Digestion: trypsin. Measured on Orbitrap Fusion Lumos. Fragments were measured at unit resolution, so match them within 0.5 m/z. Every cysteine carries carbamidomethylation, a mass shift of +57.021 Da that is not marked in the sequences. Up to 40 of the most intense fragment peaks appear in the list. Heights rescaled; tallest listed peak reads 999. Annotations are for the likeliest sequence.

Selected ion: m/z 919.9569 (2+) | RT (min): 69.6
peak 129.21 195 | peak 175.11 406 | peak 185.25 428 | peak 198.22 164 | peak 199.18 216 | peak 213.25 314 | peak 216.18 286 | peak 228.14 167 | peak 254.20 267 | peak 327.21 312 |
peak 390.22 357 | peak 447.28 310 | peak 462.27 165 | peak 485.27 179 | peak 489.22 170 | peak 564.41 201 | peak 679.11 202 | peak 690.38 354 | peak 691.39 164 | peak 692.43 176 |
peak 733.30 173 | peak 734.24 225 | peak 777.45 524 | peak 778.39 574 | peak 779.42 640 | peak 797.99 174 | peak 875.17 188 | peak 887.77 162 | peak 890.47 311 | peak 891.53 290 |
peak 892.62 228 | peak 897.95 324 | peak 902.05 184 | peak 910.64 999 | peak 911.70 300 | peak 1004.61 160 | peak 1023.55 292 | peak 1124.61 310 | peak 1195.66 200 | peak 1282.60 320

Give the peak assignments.
| m/z | ion |
|---|---|
| 175.11 | y1 |
| 185.25 | a2 |
| 213.25 | b2 |
| 327.21 | b3 |
| 564.41 | y4 |
| 692.43 | y5 |
| 779.42 | y6 |
| 1023.55 | y8 |
| 1124.61 | y9 |
| 1195.66 | y10 |
| 1282.60 | y11 |

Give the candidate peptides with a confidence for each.
- VLNTESATLMSQFNQR (confidence 99%)

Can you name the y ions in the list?
y1, y4, y5, y6, y8, y9, y10 and y11.

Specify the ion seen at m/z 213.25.
The ion observed at m/z 213.25 is b2. It represents the first 2 residues (VL), charge 1+.

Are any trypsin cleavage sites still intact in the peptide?
Count: 0.